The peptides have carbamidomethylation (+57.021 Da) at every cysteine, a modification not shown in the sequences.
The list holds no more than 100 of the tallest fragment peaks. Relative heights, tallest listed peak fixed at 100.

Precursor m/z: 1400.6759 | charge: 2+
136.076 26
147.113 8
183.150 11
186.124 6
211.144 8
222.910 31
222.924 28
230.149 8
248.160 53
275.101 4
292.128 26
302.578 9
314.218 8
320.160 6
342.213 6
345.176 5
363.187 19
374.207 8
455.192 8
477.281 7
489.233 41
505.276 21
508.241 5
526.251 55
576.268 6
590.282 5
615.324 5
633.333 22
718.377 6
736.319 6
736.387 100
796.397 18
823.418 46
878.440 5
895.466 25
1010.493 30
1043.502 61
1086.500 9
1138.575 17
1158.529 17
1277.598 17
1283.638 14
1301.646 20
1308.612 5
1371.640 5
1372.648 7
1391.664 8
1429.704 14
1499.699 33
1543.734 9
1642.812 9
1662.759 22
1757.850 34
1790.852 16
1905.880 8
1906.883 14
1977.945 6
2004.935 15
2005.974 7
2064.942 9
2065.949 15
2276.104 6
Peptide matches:
* GKGVYQYVDKYGANVDGYSPIYDTK, probability 0.99
Modifications: none | Calculated mass: 2799.3392 Da | Precursor mass error: -0.7 ppm | Share of listed intensity explained: 87% | Backbone bonds with an ion: 18 of 24 | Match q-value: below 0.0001 | Protein match: Photosystem II 10 kDa polypeptide, chloroplastic (KK1_014449, A0A151SW65) | Organism: Cajanus cajan | Residues the ladder does not order: G1-K2, G3-V4, G12-A13, N14-V15, G17-Y18, P20-I21
What each peak is:
| m/z | ion |
|---|---|
| 147.113 | y1 |
| 248.160 | y2 |
| 363.187 | y3 |
| 526.251 | y4 |
| 736.387 | y6 |
| 823.418 | y7 |
| 1043.502 | y9 |
| 1158.529 | y10 |
| 1371.640 | y12 |
| 1499.699 | y14 |
| 1662.759 | y15 |
| 1790.852 | y16 |
| 1905.880 | y17 |
| 2004.935 | y18 |
| 186.124 | b2 |
| 342.213 | b4 |
| 505.276 | b5 |
| 633.333 | b6 |
| 796.397 | b7 |
| 895.466 | b8 |
| 1010.493 | b9 |
| 1138.575 | b10 |
| 1301.646 | b11 |
| 1429.704 | b13 |
| 1642.812 | b15 |
| 1757.850 | b16 |
| 1977.945 | b18 |
| 2064.942 | b19 |
| 230.149 | y2-H2O |
| 345.176 | y3-H2O |
| 508.241 | y4-H2O |
| 718.377 | y6-H2O |
| 615.324 | b6-H2O |
| 878.440 | b8-NH3 |
| 1283.638 | b11-H2O |
| 314.218 | a4 |
| 477.281 | a5 |
| 1391.664 | prec-H2O^2+ |
| 183.150 | int PI-CO |
| 211.144 | int PI |
| 292.128 | int YQ |
| 320.160 | int GVY |
| 374.207 | int PIY |
| 455.192 | int YQY |
| 489.233 | int PIYD |
| 590.282 | int PIYDT |
| 136.076 | imm. Y |
| 1372.648 | y12 iso1 |
| 1906.883 | y17 iso1 |
| 2065.949 | b19 iso1 |

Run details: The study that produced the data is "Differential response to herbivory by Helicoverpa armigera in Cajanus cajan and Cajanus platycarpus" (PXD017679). Species sampled: Cajanus cajan. Sample details: material: leaf. Enzyme used for proteolysis: trypsin. The instrument was Q Exactive HF.